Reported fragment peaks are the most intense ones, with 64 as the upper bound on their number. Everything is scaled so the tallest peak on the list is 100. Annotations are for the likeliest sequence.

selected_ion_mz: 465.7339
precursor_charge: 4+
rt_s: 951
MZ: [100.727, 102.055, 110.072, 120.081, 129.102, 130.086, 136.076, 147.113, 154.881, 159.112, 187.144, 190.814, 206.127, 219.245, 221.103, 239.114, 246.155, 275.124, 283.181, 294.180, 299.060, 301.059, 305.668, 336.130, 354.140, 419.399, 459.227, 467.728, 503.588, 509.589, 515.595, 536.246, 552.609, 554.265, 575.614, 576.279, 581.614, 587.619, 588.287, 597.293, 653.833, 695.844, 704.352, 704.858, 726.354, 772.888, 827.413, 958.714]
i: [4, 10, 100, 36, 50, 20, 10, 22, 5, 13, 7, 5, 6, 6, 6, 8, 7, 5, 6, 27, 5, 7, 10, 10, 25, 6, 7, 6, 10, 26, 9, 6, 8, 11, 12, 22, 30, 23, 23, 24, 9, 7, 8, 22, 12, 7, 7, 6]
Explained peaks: 102.055: imm(E); 110.072: imm(H); 120.081: imm(F); 129.102: y1-H2O; 130.086: y1-NH3; 147.113: y1; 159.112: a2; 221.103: int HT-H2O; 239.114: int HT; 294.180: y2; 336.130: int SEH-H2O; 354.140: int SEH; 515.595: y14 3+; 536.246: b5-H2O; 587.619: y16 3+; 588.287: y11-H2O 2+; 597.293: y11 2+; 653.833: y12 2+; 695.844: y13-NH3 2+; 704.352: y13 2+; 772.888: y14 2+; 827.413: y7
Putative peptide: VSEHTLGTAHTHSAHFK
How sure: very high
Lower-ranked matches: nothing close
Mods: none; Calculated mass: 1858.9074 Da; Explained intensity: 63%; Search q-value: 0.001; Observed mass: 1858.906 Da; Order not shown by the fragments: S2-E3, G7-H10, T11-H15

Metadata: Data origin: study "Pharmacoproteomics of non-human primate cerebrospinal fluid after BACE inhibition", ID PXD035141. Source species: Macaca mulatta. The sample: material: cerebrospinal fluid. Cleaved with trypsin. Instrument: Q Exactive; fragmentation: HCD.